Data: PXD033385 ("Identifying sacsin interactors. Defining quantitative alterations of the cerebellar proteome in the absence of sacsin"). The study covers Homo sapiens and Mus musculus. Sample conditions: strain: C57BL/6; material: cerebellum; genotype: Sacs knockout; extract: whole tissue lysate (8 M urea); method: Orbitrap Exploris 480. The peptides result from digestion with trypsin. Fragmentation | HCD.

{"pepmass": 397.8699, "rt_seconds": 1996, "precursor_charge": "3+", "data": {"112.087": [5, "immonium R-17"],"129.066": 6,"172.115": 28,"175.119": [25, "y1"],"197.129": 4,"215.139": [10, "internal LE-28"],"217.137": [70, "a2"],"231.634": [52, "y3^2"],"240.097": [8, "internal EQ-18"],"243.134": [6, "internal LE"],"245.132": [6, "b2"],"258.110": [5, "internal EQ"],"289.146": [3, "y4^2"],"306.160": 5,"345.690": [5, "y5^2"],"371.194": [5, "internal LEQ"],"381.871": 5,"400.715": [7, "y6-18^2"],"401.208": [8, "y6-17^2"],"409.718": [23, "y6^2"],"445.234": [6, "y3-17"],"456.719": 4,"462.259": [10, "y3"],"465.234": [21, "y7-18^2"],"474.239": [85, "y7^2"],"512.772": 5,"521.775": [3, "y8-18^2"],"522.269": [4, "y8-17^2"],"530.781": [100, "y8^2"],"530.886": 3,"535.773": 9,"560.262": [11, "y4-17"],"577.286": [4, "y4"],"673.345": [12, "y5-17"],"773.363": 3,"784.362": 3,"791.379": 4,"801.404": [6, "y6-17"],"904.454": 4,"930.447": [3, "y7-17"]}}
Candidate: MLEQLDMRR
Assignment confidence: very strong
Modifications: none
Formula: C48H86N16O15S2
Intensity explained: 86%
Backbone bonds with an ion: 7 of 8
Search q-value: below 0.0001
Measured neutral mass: 1190.588 Da
Stretches of unproven order: M7-R8